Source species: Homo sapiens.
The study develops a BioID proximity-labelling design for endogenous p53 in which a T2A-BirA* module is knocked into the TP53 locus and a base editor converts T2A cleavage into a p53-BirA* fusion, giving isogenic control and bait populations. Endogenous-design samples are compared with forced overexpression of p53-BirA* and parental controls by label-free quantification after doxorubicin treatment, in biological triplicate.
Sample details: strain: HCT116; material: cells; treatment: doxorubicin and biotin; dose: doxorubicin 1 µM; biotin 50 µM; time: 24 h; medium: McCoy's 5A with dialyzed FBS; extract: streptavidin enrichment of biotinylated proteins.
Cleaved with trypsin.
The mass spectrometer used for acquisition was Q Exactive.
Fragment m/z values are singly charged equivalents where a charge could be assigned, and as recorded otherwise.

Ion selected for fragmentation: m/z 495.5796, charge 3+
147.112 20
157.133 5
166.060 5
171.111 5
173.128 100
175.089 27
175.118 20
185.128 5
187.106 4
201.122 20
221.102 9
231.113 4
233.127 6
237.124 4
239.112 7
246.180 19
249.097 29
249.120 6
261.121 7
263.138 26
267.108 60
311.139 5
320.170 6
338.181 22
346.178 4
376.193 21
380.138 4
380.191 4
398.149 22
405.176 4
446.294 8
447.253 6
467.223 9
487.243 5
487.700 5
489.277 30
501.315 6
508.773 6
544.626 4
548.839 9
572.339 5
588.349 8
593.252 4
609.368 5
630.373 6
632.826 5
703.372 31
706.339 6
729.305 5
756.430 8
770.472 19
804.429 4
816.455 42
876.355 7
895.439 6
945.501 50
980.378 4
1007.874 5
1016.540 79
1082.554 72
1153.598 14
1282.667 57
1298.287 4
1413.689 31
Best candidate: AMEHPYFYTVVK (confidence 99%)
Theoretical neutral mass: 1483.7170 Da; Mass error: -0.0 ppm; Intensity explained: 34%; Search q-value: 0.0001; Observed mass: 1483.717 Da
Peak identities: 147.112 -> y1, 246.180 -> y2, 173.128 -> y3++, 446.294 -> y4, 609.368 -> y5, 756.430 -> y6, 1016.540 -> y8, 508.773 -> y8++, 1153.598 -> y9, 1413.689 -> y11, 729.305 -> b6, 876.355 -> b7, 632.826 -> y10-H2O++, 175.089 -> a2, 380.138 -> int MEH-H2O, 398.149 -> int MEH